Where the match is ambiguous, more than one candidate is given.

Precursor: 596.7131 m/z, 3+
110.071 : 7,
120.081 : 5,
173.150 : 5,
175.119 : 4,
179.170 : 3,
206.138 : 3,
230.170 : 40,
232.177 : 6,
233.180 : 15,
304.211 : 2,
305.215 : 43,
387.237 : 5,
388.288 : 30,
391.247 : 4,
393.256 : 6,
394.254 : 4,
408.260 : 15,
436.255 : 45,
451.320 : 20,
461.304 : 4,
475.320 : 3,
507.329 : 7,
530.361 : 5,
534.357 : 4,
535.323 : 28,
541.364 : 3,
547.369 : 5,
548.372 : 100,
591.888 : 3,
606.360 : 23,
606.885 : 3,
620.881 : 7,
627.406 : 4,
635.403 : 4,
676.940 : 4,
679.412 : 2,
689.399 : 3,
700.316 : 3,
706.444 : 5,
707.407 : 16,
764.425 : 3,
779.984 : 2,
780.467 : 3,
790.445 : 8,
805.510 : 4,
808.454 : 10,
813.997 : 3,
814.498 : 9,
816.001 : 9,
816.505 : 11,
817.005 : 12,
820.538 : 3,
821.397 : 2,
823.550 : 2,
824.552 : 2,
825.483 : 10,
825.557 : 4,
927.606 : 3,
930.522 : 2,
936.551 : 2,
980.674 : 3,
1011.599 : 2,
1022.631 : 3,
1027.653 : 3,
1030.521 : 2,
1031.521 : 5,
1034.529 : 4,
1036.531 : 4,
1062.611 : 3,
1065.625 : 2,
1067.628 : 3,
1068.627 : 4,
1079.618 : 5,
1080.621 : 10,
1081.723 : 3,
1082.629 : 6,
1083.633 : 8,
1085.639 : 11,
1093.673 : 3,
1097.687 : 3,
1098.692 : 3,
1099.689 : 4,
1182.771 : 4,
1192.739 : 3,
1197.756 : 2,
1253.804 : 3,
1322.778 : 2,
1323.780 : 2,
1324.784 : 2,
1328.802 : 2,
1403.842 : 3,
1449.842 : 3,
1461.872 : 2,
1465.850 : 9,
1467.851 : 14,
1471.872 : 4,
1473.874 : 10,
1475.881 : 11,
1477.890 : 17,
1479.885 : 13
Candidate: (+304.21)-MVATTK(+304.21)PK(+304.21) (confidence 0.99)
Modifications: a TMTpro tag on the N-terminus, a TMTpro tag on K6 and a TMTpro tag on K8
Error: +0.8 ppm
Bonds covered: 7 of 7
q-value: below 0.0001
Source protein: Nucleolar and coiled-body phosphoprotein 1 (NOLC1, Q14978)
Organism: Homo sapiens
Fragment annotation: [(305.215, "intact tag"), (408.260, "a1"), (436.255, "b1"), (451.320, "y1"), (507.329, "a2"), (530.361, "y2-H2O"), (535.323, "b2"), (541.364, "y4 2+"), (548.372, "y2"), (591.888, "y5 2+"), (606.360, "b3"), (620.881, "b6 2+"), (627.406, "y6 2+"), (635.403, "int. TTK(+304.21)"), (676.940, "y7 2+"), (679.412, "a4"), (689.399, "b4-H2O"), (706.444, "int. ATTK(+304.21)"), (707.407, "b4"), (790.445, "b5-H2O"), (808.454, "b5"), (980.674, "y3"), (1081.723, "y4"), (1182.771, "y5"), (1253.804, "y6")]

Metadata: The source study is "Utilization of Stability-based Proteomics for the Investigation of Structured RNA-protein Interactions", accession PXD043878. Material from Homo sapiens was analysed. The sample: strain: LNCaP; material: nuclear lysate. Peptides were produced with trypsin as the protease. Instrument used: Orbitrap Exploris 480. Fragmentation used: HCD.